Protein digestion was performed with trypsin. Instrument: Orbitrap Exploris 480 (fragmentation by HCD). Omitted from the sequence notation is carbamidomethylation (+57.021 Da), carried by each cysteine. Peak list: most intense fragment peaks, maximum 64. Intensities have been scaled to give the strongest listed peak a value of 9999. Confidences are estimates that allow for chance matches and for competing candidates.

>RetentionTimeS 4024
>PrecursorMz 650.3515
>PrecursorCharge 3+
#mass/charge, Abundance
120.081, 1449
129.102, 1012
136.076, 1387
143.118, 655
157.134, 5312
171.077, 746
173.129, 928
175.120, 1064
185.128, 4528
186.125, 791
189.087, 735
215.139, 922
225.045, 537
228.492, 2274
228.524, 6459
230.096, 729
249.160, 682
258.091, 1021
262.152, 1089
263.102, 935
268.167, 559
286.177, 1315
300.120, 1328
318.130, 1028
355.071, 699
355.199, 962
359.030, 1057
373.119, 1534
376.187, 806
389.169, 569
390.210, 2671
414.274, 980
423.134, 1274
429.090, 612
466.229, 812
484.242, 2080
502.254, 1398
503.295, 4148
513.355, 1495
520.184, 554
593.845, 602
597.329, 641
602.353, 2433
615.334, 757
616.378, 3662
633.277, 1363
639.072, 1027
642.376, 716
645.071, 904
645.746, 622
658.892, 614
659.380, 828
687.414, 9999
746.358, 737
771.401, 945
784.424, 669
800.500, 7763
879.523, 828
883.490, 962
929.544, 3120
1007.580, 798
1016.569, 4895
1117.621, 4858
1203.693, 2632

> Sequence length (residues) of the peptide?
Its length is 16 residues.

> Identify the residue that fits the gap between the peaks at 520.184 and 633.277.
The match is leucine or isoleucine (L/I): gap 113.093, residue mass 113.084.

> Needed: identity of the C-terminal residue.
Lysine, i.e. K.

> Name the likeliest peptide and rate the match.
PCDFLIPVQTQHPIRK (99%)

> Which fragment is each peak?
120.081 imm. F, 129.102 y1-H2O, 230.096 a2, 258.091 b2, 373.119 b3, 513.355 y4, 520.184 b4, 593.845 y10-NH3^2, 602.353 y10^2, 633.277 b5, 658.892 y11^2, 746.358 b6, 879.523 y7, 1007.580 y8, 1203.693 y10

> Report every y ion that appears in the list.
y4, y7, y8, y10 and y11.

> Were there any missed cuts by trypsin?
Yes: after R15 (1 in all).

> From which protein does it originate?
Glucose-6-phosphate isomerase (GPI, P06744), residues 403 to 418.